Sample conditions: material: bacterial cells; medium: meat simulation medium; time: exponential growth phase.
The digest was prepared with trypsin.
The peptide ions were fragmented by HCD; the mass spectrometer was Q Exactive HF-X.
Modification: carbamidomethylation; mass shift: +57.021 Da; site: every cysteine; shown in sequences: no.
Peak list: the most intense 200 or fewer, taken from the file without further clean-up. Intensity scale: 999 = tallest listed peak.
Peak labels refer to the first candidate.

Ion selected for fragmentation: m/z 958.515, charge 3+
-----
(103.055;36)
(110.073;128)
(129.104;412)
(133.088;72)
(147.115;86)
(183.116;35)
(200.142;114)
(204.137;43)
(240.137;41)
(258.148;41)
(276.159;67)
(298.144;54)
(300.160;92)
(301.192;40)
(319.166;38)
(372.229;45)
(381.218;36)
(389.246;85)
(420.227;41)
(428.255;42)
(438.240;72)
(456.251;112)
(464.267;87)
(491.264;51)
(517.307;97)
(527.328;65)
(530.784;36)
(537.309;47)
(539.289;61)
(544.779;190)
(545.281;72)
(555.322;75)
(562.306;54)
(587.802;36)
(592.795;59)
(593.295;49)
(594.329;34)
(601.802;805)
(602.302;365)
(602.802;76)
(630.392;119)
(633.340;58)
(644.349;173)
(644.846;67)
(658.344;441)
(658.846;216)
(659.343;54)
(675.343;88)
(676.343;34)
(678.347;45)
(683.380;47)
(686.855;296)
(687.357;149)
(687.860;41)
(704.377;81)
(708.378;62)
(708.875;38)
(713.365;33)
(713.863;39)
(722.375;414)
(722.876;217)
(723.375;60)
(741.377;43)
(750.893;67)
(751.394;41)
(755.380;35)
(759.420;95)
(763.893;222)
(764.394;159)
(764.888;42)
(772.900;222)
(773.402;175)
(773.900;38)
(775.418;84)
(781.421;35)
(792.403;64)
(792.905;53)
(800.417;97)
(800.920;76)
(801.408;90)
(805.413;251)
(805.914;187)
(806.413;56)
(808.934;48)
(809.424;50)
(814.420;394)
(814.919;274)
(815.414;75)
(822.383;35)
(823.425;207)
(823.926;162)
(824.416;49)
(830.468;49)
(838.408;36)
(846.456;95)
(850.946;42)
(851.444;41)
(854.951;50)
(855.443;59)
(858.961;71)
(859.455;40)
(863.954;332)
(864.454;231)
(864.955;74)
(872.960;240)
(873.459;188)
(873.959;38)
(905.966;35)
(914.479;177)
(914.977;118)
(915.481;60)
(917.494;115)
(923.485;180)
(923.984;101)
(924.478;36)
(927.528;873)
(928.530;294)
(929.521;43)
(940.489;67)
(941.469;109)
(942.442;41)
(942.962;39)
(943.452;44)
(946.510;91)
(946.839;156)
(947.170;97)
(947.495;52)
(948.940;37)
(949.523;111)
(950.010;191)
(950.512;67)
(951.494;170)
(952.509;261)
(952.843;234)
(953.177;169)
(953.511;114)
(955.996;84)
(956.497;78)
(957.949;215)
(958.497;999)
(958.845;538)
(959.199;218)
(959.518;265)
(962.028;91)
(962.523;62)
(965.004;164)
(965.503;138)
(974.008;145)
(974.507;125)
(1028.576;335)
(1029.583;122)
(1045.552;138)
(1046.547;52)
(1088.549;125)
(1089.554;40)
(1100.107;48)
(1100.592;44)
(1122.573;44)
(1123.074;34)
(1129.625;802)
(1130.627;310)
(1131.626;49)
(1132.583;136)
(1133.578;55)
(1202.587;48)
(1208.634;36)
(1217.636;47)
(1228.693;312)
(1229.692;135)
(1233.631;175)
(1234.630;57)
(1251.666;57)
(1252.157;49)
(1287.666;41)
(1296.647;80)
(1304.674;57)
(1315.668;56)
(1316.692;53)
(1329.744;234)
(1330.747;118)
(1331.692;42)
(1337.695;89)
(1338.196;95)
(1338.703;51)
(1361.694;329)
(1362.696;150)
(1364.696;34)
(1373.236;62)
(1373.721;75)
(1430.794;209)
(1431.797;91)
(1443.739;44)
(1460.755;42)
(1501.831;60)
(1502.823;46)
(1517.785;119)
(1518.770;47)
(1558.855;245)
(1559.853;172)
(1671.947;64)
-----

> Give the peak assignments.
110.073 (imm H), 129.104 (y_1-18), 147.115 (y_1), 183.116 (b_2-17), 200.142 (b_2), 258.148 (y_2-18), 276.159 (y_2), 298.144 (PAE internal), 300.160 (TTP internal), 301.192 (b_3), 372.229 (b_4), 389.246 (y_3), 464.267 (y_8^2), 517.307 (y_4), 539.289 (PAELQ internal), 544.779 (b_10^2), 545.281 (b_10^2 M+1), 592.795 (b_11-18^2), 593.295 (b_11-18^2 M+1), 601.802 (b_11^2), 602.302 (b_11^2 M+1), 602.802 (b_11^2 M+2), 630.392 (y_5), 658.344 (b_12^2), 658.846 (b_12^2 M+1), 659.343 (b_12^2 M+2), 675.343 (b_7), 676.343 (b_7 M+1), 678.347 (b_13-17^2), 686.855 (b_13^2), 687.357 (b_13^2 M+1), 687.860 (b_13^2 M+2), 713.365 (b_14-18^2), 713.863 (b_14-17^2), 722.375 (b_14^2), 722.876 (b_14^2 M+1), 723.375 (b_14^2 M+2), 763.893 (b_15-18^2), 764.394 (b_15-18^2 M+1), 772.900 (b_15^2), 773.402 (b_15^2 M+1), 773.900 (b_15^2 M+2), 814.420 (b_16-18^2), 814.919 (b_16-18^2 M+1), 815.414 (b_16-18^2 M+2), 823.425 (b_16^2), 823.926 (b_16^2 M+1), 830.468 (y_7), 838.408 (b_8), 863.954 (b_17-18^2), 864.454 (b_17-18^2 M+1), 864.955 (b_17-18^2 M+2), 872.960 (b_17^2), 873.459 (b_17^2 M+1), 873.959 (b_17^2 M+2), 914.479 (b_18-18^2), 914.977 (b_18-18^2 M+1), 915.481 (b_18-18^2 M+2), 923.485 (b_18^2), 923.984 (b_18^2 M+1), 924.478 (b_18^2 M+2), 927.528 (y_8), 928.530 (y_8 M+1), 951.494 (b_9), 952.509 (p-18^3), 952.843 (p-18^3 M+1), 953.177 (p-18^3 M+2), 953.511 (p-18^3 M+3), 962.028 (y_18^2), 962.523 (y_18^2 M+1), 965.004 (b_19-18^2), 965.503 (b_19-18^2 M+1), 974.008 (b_19^2), 974.507 (b_19^2 M+1), 1028.576 (y_9), 1029.583 (y_9 M+1), 1088.549 (b_10), 1089.554 (b_10 M+1), 1100.107 (y_20^2), 1122.573 (b_22^2), 1123.074 (b_22^2 M+1), 1129.625 (y_10), 1130.627 (y_10 M+1), 1131.626 (y_10 M+2), 1202.587 (b_11), 1228.693 (y_11), 1229.692 (y_11 M+1), 1251.666 (y_23^2), 1252.157 (y_23^2 M+1), 1329.744 (y_12), 1330.747 (y_12 M+1), 1337.695 (y_25^2), 1338.196 (y_25^2 M+1), 1338.703 (y_25^2 M+2), 1364.696 (y_26-17^2), 1430.794 (y_13), 1431.797 (y_13 M+1), 1443.739 (b_14), 1501.831 (y_14), 1502.823 (y_14 M+1), 1558.855 (y_15), 1559.853 (y_15 M+1), 1671.947 (y_16)

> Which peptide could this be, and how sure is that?
KATASTDYLHNIGATTVTTPAELQLEK
Confidence: 99%

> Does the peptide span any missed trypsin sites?
Missed sites: 1, after K1.

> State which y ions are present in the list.
y1, y2, y3, y4, y5, y7, y8, y9, y10, y11, y12, y13, y14, y15, y16, y18, y20, y23 and y25.